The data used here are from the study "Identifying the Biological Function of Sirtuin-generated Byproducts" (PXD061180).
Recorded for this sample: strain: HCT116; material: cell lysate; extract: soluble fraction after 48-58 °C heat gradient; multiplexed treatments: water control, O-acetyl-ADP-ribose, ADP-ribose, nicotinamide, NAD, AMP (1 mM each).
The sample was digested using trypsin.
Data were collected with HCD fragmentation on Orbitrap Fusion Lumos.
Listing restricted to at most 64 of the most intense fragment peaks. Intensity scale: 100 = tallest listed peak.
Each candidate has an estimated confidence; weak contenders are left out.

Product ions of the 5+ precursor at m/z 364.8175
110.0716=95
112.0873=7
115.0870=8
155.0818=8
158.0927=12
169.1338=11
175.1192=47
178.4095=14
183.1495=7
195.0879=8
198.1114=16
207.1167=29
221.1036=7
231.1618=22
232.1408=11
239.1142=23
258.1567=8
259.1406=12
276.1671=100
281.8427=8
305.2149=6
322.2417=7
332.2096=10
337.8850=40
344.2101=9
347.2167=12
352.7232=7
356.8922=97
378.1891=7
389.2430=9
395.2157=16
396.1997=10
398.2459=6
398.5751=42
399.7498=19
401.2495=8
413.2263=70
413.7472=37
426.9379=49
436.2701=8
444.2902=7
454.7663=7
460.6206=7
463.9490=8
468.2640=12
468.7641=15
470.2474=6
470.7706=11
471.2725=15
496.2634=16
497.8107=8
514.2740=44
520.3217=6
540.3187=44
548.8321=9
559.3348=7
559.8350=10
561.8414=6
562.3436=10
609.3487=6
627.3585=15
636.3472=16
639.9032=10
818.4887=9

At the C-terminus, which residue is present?
Arginine (R).

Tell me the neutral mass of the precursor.
Taking the proton mass 1.00728 off the m/z and then multiplying by 5 gives 1819.051 Da.

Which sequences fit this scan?
[TMTpro]-RPERPVGPLTHTR, probability 0.99

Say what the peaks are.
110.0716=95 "imm H"
112.0873=7 "imm R-NH3"
115.0870=8 "none"
155.0818=8 "int GP"
158.0927=12 "y1-NH3"
169.1338=11 "none"
175.1192=47 "y1"
178.4095=14 "none"
183.1495=7 "none"
195.0879=8 "none"
198.1114=16 "y3-H2O++"
207.1167=29 "y3++"
221.1036=7 "int TH-H2O"
231.1618=22 "b1++"
232.1408=11 "none"
239.1142=23 "int TH"
258.1567=8 "y2-H2O"
259.1406=12 "y2-NH3"
276.1671=100 "y2"
281.8427=8 "b4+++"
305.2149=6 "intact tag"
322.2417=7 "none"
332.2096=10 "none"
337.8850=40 "none"
344.2101=9 "b3++"
347.2167=12 "b6+++"
352.7232=7 "none"
356.8922=97 "none"
378.1891=7 "none"
389.2430=9 "none"
395.2157=16 "y3-H2O"
396.1997=10 "y3-NH3"
398.2459=6 "none"
398.5751=42 "b8+++"
399.7498=19 "none"
401.2495=8 "none"
413.2263=70 "y3"
413.7472=37 "b4-NH3++"
426.9379=49 "none"
436.2701=8 "b9+++"
444.2902=7 "none"
454.7663=7 "none"
460.6206=7 "none"
463.9490=8 "none"
468.2640=12 "none"
468.7641=15 "none"
470.2474=6 "none"
470.7706=11 "none"
471.2725=15 "none"
496.2634=16 "y4-H2O"
497.8107=8 "none"
514.2740=44 "y4"
520.3217=6 "b6++"
540.3187=44 "b7-NH3++"
548.8321=9 "b7++"
559.3348=7 "none"
559.8350=10 "none"
561.8414=6 "none"
562.3436=10 "none"
609.3487=6 "y5-H2O"
627.3585=15 "y5"
636.3472=16 "int PERPVG"
639.9032=10 "none"
818.4887=9 "none"

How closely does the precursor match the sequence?
A theoretical m/z of 364.8173 puts the error at +0.5 ppm.